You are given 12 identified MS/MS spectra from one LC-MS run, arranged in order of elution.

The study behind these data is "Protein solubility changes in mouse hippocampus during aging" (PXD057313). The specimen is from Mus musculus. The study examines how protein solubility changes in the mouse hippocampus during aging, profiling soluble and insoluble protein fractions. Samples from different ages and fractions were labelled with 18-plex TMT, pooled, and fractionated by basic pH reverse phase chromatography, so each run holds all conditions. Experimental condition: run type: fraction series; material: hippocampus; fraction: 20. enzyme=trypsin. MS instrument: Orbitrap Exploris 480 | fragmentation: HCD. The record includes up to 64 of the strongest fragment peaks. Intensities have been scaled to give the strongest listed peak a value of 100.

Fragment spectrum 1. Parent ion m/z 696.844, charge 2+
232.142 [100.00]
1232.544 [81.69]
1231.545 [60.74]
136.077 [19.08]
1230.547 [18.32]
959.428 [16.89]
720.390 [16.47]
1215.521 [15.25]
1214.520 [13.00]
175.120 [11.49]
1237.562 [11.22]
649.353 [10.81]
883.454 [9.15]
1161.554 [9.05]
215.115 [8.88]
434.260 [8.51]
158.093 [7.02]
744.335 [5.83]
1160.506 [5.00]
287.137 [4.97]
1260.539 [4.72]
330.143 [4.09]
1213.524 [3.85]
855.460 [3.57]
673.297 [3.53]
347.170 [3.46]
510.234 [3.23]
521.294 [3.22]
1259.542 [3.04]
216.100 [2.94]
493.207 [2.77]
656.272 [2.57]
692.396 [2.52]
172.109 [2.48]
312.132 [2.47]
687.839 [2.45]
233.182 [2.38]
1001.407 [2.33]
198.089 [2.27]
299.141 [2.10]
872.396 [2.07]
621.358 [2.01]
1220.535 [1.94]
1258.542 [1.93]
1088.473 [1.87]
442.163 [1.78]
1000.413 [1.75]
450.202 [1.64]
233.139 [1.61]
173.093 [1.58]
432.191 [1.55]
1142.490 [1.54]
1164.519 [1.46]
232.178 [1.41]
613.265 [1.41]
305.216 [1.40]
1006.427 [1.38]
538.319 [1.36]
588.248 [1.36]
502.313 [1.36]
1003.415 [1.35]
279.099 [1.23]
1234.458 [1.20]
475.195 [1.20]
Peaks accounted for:
175.120 y1
232.142 y2
347.170 y3
510.234 y4
673.297 y5
744.335 y6
872.396 y7
959.428 y8
434.260 b1
521.294 b2
649.353 b3
720.390 b4
883.454 b5
1161.554 b7
158.093 y1-NH3
215.115 y2-NH3
330.143 y3-NH3
493.207 y4-NH3
656.272 y5-NH3
621.358 a3
692.396 a4
855.460 a5
687.839 precursor-H2O 2+
198.089 internal SQ-H2O
216.100 internal SQ
279.099 internal YD
287.137 internal SQA
442.163 internal YYD
450.202 internal SQAY
136.077 imm(Y)
305.216 whole tag
Ranked matches: {"[+304.2071]-ESQAYYDGR": "99%"}
Elemental formula: C54[13C]7H90N14[15N]2O21
Intensity explained: 52%

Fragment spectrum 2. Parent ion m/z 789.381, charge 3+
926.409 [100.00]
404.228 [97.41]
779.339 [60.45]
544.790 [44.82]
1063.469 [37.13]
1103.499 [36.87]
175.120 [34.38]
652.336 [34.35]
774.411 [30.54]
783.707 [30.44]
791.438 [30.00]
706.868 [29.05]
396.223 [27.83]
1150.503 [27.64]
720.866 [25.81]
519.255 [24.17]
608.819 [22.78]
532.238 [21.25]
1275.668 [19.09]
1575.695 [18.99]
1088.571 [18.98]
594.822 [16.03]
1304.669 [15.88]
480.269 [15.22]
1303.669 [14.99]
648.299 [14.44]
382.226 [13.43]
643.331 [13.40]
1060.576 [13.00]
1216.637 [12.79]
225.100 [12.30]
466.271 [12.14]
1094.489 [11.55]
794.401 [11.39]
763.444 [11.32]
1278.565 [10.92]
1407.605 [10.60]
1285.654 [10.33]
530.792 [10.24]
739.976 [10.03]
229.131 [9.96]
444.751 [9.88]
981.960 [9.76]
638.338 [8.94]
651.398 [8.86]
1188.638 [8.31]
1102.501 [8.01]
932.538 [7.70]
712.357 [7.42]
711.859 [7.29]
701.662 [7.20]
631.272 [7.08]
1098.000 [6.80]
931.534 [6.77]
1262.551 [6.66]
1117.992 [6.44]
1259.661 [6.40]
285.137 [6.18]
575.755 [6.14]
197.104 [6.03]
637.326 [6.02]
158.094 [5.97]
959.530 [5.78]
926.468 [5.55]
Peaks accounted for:
175.120 y1
404.228 y4
519.255 y5
648.299 y6
779.339 y7
926.409 y8
1063.469 y9
532.238 y9 2+
1150.503 y10
575.755 y10 2+
1278.565 y11
1407.605 y12
1575.695 y14
791.438 b5
396.223 b5 2+
444.751 b6 2+
959.530 b7
480.269 b7 2+
1088.571 b8
544.790 b8 2+
1216.637 b9
608.819 b9 2+
1303.669 b10
652.336 b10 2+
720.866 b11 2+
794.401 b12 2+
981.960 b15 2+
158.094 y1-NH3
229.131 y2-NH3
631.272 y6-NH3
774.411 b5-NH3
1285.654 b10-H2O
643.331 b10-H2O 2+
711.859 b11-H2O 2+
712.357 b11-NH3 2+
763.444 a5
931.534 a7
1060.576 a8
1188.638 a9
1275.668 a10
783.707 precursor-NH3 3+
197.104 internal SH-CO
225.100 internal SH
285.137 internal HF
932.538 a7 13C
1304.669 b10 13C
Ranked matches: {"[+304.2071]-RGSGEPAEQSHFMEDGTAR": "99%"}
Elemental formula: C91[13C]7H153N29[15N]2O35S
Intensity explained: 82%

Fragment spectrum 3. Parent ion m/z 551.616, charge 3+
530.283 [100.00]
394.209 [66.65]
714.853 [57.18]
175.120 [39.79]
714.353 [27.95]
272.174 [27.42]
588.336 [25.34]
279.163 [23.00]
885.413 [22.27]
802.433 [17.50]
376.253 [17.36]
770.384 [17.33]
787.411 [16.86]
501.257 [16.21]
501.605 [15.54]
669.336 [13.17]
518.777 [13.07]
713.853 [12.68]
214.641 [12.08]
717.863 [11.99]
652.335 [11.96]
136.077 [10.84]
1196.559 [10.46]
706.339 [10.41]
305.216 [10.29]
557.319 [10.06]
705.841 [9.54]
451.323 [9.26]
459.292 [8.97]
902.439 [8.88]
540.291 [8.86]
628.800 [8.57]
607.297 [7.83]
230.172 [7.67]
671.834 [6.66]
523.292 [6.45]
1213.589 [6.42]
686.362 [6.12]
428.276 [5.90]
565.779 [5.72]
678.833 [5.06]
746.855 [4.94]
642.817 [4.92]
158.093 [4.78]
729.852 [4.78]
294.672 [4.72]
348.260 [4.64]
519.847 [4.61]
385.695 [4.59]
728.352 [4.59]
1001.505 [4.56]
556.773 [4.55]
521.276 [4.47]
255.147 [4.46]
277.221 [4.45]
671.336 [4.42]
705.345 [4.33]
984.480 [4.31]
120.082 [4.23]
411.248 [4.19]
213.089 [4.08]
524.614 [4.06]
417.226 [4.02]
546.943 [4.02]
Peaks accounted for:
175.120 y1
272.174 y2
428.276 y3
214.641 y3 2+
557.319 y4
279.163 y4 2+
686.362 y5
787.411 y6
394.209 y6 2+
902.439 y7
1001.505 y8
501.257 y8 2+
565.779 y9 2+
376.253 b1
523.292 b2
652.335 b3
158.093 y1-NH3
255.147 y2-NH3
411.248 y3-NH3
540.291 y4-NH3
669.336 y5-NH3
770.384 y6-NH3
385.695 y6-NH3 2+
885.413 y7-NH3
984.480 y8-NH3
556.773 y9-H2O 2+
1213.589 y10-CH4SO
459.292 b2-CH4SO
588.336 b3-CH4SO
802.433 b5-CH4SO
348.260 a1
530.283 precursor-CH4SO 3+
305.216 whole tag
Ranked matches: {"[+304.2071]-AM[+15.9949]EVDTEERPR": "99%"}
Elemental formula: C61[13C]7H114N18[15N]2O25S
Intensity explained: 65%

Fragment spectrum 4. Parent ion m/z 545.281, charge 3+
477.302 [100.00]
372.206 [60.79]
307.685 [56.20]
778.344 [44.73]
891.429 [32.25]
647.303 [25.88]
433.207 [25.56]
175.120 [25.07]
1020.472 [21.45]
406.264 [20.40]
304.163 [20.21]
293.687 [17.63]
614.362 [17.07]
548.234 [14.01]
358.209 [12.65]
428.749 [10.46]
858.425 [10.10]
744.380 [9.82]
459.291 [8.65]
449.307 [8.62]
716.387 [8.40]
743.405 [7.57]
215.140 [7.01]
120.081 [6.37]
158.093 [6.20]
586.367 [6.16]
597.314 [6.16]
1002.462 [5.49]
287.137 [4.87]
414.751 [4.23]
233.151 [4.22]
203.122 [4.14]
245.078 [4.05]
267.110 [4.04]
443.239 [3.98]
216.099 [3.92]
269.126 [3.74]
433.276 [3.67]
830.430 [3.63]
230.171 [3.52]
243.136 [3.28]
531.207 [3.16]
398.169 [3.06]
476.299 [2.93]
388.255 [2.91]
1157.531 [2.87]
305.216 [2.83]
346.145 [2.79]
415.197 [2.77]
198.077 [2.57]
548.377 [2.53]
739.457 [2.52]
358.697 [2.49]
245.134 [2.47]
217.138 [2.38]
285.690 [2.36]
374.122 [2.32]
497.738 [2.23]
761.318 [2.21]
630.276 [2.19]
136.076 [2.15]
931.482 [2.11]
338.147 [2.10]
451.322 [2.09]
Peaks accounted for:
175.120 y1
304.163 y2
433.207 y3
548.234 y4
647.303 y5
778.344 y6
891.429 y7
1020.472 y8
1157.531 y9
406.264 b1
477.302 b2
614.362 b3
307.685 b3 2+
743.405 b4
372.206 b4 2+
428.749 b5 2+
158.093 y1-NH3
287.137 y2-NH3
415.197 y3-H2O
531.207 y4-NH3
630.276 y5-NH3
761.318 y6-NH3
1002.462 y8-H2O
459.291 b2-H2O
449.307 a2
586.367 a3
215.140 internal EI-CO
217.138 internal IM-CO
243.136 internal EI
245.078 internal DE
245.134 internal IM
267.110 internal HE
338.147 internal AHE
346.145 internal MVD
374.122 internal DEE
305.216 whole tag
Ranked matches: {"[+304.2071]-TAHEIMVDEER": "99%"}
Elemental formula: C62[13C]7H113N17[15N]2O24S
Intensity explained: 81%

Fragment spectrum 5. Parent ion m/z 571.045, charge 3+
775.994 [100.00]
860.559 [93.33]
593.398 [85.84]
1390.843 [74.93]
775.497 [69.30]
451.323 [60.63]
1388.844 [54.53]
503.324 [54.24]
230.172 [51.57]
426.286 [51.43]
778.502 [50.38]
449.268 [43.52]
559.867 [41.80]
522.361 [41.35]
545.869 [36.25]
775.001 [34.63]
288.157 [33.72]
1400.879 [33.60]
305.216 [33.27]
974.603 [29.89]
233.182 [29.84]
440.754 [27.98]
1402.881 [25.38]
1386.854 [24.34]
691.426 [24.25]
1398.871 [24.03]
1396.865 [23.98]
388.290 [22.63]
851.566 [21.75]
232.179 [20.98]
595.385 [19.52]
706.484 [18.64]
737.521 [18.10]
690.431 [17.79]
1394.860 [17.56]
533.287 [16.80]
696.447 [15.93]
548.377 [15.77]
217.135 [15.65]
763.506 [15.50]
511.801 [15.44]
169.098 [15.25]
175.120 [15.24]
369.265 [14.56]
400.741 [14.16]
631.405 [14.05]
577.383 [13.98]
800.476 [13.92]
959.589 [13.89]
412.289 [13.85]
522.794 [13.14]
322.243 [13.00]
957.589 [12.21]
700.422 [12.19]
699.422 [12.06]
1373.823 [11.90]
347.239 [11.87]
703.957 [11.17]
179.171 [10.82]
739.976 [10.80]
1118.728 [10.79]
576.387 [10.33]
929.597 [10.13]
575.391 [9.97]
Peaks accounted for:
451.323 y1
522.361 y2
593.398 y3
706.484 y4
763.506 y5
860.559 y6
974.603 y7
737.521 b1
369.265 b1 2+
851.566 b2
426.286 b2 2+
503.324 b4 2+
1118.728 b5
559.867 b5 2+
595.385 b6 2+
575.391 y3-H2O
305.216 whole tag
Ranked matches: {"[+304.2071]-K[+304.2071]NPGIAAK[+304.2071]": "99%"}
Elemental formula: C59[13C]21H138N14[15N]6O19
Intensity explained: 35%

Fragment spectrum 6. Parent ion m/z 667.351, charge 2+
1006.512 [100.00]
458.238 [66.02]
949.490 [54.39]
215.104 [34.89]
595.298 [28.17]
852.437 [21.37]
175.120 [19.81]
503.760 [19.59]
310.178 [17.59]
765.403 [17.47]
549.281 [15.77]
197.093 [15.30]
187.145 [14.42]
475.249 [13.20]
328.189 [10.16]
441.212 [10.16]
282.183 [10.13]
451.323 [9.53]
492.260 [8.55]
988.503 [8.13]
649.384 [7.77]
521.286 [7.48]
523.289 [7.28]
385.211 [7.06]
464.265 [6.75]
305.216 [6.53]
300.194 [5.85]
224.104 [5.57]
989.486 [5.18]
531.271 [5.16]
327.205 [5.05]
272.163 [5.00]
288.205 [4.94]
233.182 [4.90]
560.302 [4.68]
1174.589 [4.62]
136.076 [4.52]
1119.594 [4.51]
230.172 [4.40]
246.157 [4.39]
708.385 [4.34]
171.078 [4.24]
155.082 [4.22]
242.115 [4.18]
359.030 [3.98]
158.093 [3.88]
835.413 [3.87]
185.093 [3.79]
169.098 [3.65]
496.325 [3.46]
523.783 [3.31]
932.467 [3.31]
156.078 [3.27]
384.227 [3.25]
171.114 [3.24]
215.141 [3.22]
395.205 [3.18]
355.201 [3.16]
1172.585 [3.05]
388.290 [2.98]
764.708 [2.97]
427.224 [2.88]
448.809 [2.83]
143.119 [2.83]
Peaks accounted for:
175.120 y1
458.238 y4
595.298 y5
708.385 y6
765.403 y7
852.437 y8
949.490 y9
475.249 y9 2+
1006.512 y10
503.760 y10 2+
1119.594 y11
560.302 y11 2+
215.104 b2
328.189 b3
385.211 b4
158.093 y1-NH3
441.212 y4-NH3
835.413 y8-NH3
932.467 y9-NH3
988.503 y10-H2O
989.486 y10-NH3
197.093 b2-H2O
310.178 b3-H2O
300.194 a3
143.119 internal IG-CO
155.082 internal GP
171.114 internal IG
185.093 internal PS
187.145 internal TI-CO
215.141 internal TI
224.104 internal GPS-H2O
242.115 internal GPS
272.163 internal TIG
355.201 internal IGPS
395.205 internal SGLH
492.260 internal PSGLH
Ranked matches: {"[+42.0106]-ATIGPSGLHPGER": "99%"}
Elemental formula: C57H92N18O19
Intensity explained: 78%

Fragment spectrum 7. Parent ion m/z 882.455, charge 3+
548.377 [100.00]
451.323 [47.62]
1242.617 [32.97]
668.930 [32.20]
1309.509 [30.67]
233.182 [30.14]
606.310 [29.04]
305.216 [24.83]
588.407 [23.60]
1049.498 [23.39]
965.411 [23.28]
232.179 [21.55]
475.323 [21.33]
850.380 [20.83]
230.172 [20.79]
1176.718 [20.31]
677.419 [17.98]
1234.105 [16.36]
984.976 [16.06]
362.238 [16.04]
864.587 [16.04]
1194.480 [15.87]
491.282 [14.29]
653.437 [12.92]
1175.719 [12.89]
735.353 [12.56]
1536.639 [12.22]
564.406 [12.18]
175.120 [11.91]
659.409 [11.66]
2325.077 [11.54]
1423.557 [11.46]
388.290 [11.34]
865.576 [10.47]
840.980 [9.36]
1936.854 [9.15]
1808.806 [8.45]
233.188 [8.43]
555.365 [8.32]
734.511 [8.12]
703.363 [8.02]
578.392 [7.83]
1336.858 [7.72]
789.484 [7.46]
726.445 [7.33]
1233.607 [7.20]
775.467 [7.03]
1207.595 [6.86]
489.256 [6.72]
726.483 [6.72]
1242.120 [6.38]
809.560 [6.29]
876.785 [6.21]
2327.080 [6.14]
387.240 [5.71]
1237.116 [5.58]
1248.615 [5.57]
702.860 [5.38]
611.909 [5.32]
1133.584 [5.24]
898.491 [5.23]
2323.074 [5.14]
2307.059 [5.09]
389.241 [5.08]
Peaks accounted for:
451.323 y1
548.377 y2
677.419 y3
555.365 y4 2+
611.909 y5 2+
1336.858 y7
668.930 y7 2+
726.445 y8 2+
840.980 y10 2+
898.491 y11 2+
362.238 b1
491.282 b2
606.310 b3
735.353 b4
850.380 b5
965.411 b6
1194.480 b8
1309.509 b9
1423.557 b11
1536.639 b12
984.976 b13 2+
1049.498 b14 2+
659.409 y3-H2O
876.785 precursor-NH3 3+
305.216 whole tag
Ranked matches: {"[+304.2071]-GEDEDDNDDGGLK[+304.2071]EPK[+304.2071]": "99%"}
Elemental formula: C92[13C]21H180N22[15N]6O43
Intensity explained: 54%

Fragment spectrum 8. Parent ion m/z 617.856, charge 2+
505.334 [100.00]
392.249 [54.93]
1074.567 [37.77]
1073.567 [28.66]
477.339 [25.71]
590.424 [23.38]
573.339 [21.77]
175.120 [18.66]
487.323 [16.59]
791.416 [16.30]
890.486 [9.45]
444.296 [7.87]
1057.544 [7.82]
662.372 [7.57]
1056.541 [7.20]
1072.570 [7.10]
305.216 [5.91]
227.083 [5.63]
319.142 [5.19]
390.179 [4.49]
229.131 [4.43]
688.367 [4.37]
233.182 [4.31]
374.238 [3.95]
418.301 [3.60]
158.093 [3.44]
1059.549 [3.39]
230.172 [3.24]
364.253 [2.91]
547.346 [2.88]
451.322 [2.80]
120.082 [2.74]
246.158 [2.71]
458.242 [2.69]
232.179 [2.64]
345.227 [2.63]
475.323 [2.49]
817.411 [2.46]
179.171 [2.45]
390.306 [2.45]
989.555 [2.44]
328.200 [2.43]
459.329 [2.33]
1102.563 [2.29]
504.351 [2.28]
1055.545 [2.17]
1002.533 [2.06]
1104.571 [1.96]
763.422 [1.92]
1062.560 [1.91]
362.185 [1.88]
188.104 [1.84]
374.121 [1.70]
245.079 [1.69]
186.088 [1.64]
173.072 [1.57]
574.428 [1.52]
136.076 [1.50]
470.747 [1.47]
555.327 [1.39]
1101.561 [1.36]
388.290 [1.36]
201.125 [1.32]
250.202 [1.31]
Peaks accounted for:
175.120 y1
246.158 y2
345.227 y3
444.296 y4
573.339 y5
688.367 y6
817.411 y7
418.301 b1
547.346 b2
662.372 b3
791.416 b4
890.486 b5
989.555 b6
158.093 y1-NH3
229.131 y2-NH3
328.200 y3-NH3
555.327 y5-H2O
390.306 a1
763.422 a4
374.121 internal EDE
305.216 whole tag
Ranked matches: {"[+304.2071]-LEDEVVAR": "99%"}
Elemental formula: C47[13C]7H92N12[15N]2O18
Intensity explained: 24%

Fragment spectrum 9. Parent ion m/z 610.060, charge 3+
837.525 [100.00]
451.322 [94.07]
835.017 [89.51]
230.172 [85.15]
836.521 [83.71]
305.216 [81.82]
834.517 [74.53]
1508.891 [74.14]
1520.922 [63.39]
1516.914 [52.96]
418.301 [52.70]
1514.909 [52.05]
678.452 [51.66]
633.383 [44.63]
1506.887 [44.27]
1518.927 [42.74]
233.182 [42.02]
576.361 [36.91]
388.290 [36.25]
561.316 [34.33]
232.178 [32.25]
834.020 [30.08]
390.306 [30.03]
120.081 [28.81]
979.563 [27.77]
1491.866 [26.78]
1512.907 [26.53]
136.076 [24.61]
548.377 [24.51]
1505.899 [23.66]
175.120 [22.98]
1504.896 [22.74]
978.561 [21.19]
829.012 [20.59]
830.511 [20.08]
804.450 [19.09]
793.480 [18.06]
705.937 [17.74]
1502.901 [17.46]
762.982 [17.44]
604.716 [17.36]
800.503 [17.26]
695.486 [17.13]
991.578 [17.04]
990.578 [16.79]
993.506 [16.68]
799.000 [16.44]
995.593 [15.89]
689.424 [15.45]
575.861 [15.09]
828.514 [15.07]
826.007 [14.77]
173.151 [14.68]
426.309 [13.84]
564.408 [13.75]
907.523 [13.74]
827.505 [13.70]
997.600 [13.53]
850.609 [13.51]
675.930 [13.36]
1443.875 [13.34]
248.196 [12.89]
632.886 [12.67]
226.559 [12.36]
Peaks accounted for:
451.322 y1
564.408 y2
678.452 y3
793.480 y4
907.523 y5
978.561 y6
705.937 y7 2+
418.301 b1
850.609 b2
575.861 b5 2+
632.886 b6 2+
689.424 b7 2+
390.306 a1
305.216 whole tag
Ranked matches: {"[+304.2071]-LK[+304.2071]ANDNLK[+304.2071]": "99%"}
Elemental formula: C63[13C]21H145N15[15N]6O22
Intensity explained: 22%

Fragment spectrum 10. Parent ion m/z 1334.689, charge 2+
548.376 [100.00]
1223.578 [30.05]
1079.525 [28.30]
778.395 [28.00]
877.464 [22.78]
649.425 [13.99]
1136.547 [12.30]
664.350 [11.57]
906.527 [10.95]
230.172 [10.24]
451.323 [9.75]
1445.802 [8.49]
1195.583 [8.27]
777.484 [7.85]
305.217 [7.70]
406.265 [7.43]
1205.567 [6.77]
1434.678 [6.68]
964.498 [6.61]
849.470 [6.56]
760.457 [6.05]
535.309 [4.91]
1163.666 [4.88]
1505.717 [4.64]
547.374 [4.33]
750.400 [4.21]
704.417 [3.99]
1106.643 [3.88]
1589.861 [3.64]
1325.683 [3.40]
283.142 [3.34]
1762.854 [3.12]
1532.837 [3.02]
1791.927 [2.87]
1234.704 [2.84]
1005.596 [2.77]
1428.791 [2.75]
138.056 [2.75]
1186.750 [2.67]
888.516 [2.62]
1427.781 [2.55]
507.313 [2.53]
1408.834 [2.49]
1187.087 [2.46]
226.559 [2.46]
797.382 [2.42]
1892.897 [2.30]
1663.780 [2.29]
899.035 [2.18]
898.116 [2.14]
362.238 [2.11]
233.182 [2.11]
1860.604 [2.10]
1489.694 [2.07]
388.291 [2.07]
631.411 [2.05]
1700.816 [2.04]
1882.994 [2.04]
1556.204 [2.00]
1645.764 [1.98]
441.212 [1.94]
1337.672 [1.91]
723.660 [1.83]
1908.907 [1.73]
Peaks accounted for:
451.323 y1
548.376 y2
649.425 y3
777.484 y4
906.527 y5
1005.596 y6
1106.643 y7
1163.666 y8
1234.704 y9
1445.802 y11
1532.837 y12
1589.861 y13
1791.927 y15
406.265 b1
535.309 b2
664.350 b3
778.395 b4
877.464 b5
964.498 b6
1079.525 b7
1136.547 b8
1223.578 b9
1434.678 b11
1505.717 b12
1663.780 b14
1762.854 b15
631.411 y3-H2O
760.457 y4-NH3
888.516 y5-H2O
1427.781 y11-H2O
1205.567 b9-H2O
1645.764 b14-H2O
507.313 a2
750.400 a4
849.470 a5
1195.583 a9
1325.683 precursor-H2O 2+
283.142 internal PNA
441.212 internal PNAGT
305.217 whole tag
1428.791 y11-H2O 13C
Ranked matches: {"[+304.2071]-TEENVSDGSPNAGTVEQTPK[+304.2071]": "99%"}
Elemental formula: C99[13C]14H184N26[15N]4O43
Intensity explained: 87%

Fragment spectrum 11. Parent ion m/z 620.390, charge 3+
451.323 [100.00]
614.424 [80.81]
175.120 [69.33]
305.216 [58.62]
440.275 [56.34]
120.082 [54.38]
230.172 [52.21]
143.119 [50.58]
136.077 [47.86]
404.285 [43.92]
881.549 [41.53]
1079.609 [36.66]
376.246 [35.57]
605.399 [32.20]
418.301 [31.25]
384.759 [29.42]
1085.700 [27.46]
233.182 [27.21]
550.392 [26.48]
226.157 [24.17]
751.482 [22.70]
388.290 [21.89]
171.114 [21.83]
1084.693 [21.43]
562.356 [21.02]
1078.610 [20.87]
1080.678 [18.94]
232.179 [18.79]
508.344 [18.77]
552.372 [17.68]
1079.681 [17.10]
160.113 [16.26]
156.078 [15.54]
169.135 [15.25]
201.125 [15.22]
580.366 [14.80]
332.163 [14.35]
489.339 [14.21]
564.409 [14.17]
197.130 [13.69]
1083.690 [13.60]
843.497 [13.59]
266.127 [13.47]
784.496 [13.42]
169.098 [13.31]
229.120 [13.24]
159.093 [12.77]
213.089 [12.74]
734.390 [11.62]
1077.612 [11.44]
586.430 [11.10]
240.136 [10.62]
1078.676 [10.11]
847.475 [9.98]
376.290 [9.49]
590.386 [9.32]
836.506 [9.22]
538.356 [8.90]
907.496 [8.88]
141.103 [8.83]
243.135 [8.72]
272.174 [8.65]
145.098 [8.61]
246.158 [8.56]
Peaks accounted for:
451.323 y1
550.392 y2
784.496 y4
881.549 y5
404.285 b1
614.424 b3
751.482 b4
376.246 b4 2+
440.275 b5 2+
376.290 a1
586.430 a3
332.163 internal PYA
136.077 imm(Y)
305.216 whole tag
Ranked matches: {"[+304.2071]-VPLHQVPYAVK[+304.2071]": "99%"}
Elemental formula: C76[13C]14H145N17[15N]4O20
Intensity explained: 36%

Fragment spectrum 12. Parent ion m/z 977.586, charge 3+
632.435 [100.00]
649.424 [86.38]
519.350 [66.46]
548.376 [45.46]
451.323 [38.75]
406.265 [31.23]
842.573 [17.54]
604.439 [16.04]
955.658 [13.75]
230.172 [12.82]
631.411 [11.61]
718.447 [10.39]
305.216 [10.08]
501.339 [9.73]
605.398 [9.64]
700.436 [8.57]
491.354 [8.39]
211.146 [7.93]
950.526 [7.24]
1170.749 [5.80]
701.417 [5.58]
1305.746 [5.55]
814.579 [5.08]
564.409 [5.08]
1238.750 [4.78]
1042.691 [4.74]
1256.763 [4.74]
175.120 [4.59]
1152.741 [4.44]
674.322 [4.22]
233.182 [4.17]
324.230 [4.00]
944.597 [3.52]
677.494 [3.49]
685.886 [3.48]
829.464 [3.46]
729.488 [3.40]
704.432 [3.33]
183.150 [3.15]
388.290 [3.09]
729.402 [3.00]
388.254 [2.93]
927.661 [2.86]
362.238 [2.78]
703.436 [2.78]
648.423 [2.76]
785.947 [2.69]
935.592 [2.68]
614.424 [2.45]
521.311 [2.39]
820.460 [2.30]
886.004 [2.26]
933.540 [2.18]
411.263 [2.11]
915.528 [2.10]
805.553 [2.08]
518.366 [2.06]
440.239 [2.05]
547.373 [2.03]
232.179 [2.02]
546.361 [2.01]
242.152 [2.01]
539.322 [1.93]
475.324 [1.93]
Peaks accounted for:
451.323 y1
564.409 y2
677.494 y3
805.553 y4
685.886 b7 2+
729.402 b8 2+
785.947 b9 2+
829.464 b10 2+
886.004 b11 2+
950.526 b12 2+
820.460 b10-H2O 2+
305.216 whole tag
Ranked matches: {"[+304.2071]-ANK[+304.2071]EFGDSLSLEILQIIK[+304.2071]": "90%"}
Elemental formula: C115[13C]21H227N25[15N]6O38
Intensity explained: 13%